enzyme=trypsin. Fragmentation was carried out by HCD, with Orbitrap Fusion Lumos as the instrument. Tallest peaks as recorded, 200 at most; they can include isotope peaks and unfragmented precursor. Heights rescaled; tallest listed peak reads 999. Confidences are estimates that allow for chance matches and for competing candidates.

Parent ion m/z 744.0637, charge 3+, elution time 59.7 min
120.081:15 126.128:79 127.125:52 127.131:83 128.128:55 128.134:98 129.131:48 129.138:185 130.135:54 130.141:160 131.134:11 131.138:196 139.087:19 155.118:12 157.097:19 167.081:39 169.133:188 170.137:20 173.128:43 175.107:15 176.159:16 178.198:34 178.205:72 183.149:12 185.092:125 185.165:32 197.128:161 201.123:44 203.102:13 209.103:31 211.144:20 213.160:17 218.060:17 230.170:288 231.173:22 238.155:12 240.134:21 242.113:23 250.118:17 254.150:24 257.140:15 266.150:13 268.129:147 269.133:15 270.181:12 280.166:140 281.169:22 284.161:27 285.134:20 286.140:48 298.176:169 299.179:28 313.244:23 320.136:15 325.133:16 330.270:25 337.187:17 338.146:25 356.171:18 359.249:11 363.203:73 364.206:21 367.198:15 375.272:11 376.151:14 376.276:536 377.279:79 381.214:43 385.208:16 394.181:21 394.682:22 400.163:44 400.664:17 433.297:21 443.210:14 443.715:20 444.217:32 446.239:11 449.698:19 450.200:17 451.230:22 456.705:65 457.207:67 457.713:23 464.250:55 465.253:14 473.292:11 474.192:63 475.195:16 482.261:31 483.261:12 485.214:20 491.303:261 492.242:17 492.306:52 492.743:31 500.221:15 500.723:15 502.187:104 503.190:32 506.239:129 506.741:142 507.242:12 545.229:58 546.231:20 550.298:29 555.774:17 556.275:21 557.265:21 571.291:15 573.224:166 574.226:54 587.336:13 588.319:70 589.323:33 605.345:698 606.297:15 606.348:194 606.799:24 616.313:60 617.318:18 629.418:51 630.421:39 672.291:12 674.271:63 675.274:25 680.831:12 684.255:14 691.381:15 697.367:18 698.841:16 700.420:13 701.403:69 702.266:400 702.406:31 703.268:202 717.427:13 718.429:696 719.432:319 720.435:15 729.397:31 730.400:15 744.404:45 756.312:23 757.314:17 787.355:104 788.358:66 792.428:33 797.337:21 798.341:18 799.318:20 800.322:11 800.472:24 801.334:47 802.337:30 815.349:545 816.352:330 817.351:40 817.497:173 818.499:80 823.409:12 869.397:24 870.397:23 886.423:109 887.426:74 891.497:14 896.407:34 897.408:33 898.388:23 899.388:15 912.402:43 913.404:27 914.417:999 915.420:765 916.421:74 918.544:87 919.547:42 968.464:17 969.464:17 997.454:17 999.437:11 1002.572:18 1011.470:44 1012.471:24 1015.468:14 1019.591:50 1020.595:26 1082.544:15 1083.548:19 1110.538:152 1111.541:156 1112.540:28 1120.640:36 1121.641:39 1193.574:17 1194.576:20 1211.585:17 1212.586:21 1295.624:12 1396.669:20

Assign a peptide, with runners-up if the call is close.
GC[+57.0215]FHAEIVPVTTTVLNDK[+229.1629] 99%

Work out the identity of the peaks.
120.081 immonium F; 126.128 reporter; 127.125 reporter; 127.131 reporter; 128.128 reporter; 128.134 reporter; 129.131 reporter; 129.138 reporter; 130.135 reporter; 130.141 reporter; 131.134 reporter; 131.138 reporter; 169.133 internal VP-28; 170.137 internal VP-28 M+1; 173.128 internal VT-28; 175.107 internal TT-28; 185.092 internal TT-18; 185.165 internal IV-28; 197.128 internal VP; 201.123 internal VT; 203.102 internal TT; 209.103 internal HA; 213.160 internal IV; 218.060 b_2; 230.170 cleaved tag; 231.173 cleaved tag M+1; 257.140 internal FH-28; 280.166 internal PVT-18; 281.169 internal PVT-18 M+1; 285.134 internal FH; 298.176 internal PVT; 299.179 internal PVT M+1; 320.136 internal HAE-18; 338.146 internal HAE; 356.171 internal FHA; 359.249 y_1-17; 376.276 y_1; 377.279 y_1 M+1; 451.230 internal HAEI; 473.292 y_2-18; 474.192 a_4; 475.195 a_4 M+1; 485.214 internal FHAE; 491.303 y_2; 492.306 y_2 M+1; 502.187 b_4; 503.190 b_4 M+1; 506.239 b_9(2+); 506.741 b_9(2+) M+1; 507.242 b_9(2+) M+2; 545.229 a_5; 546.231 a_5 M+1; 555.774 b_10(2+); 556.275 b_10(2+) M+1; 573.224 b_5; 574.226 b_5 M+1; 587.336 y_3-18; 588.319 y_3-17; 589.323 y_3-17 M+1; 605.345 y_3; 606.297 b_11(2+); 606.348 y_3 M+1; 674.271 a_6; 675.274 a_6 M+1; 684.255 b_6-18; 700.420 y_4-18; 701.403 y_4-17; 702.266 b_6; 702.406 y_4-17 M+1; 703.268 b_6 M+1; 718.429 y_4; 719.432 y_4 M+1; 720.435 y_4 M+2; 787.355 a_7; 788.358 a_7 M+1; 797.337 b_7-18; 798.341 b_7-18 M+1; 800.472 y_5-17; 815.349 b_7; 816.352 b_7 M+1; 817.351 b_7 M+2; 817.497 y_5; 818.499 y_5 M+1; 886.423 a_8; 887.426 a_8 M+1; 896.407 b_8-18; 897.408 b_8-18 M+1; 914.417 b_8; 915.420 b_8 M+1; 916.421 b_8 M+2; 918.544 y_6; 919.547 y_6 M+1; 1002.572 y_7-17; 1011.470 b_9; 1012.471 b_9 M+1; 1019.591 y_7; 1020.595 y_7 M+1; 1082.544 a_10; 1083.548 a_10 M+1; 1110.538 b_10; 1111.541 b_10 M+1; 1112.540 b_10 M+2; 1120.640 y_8; 1121.641 y_8 M+1; 1193.574 b_11-18; 1194.576 b_11-18 M+1; 1211.585 b_11; 1212.586 b_11 M+1

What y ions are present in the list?
y1, y2, y3, y4, y5, y6, y7 and y8.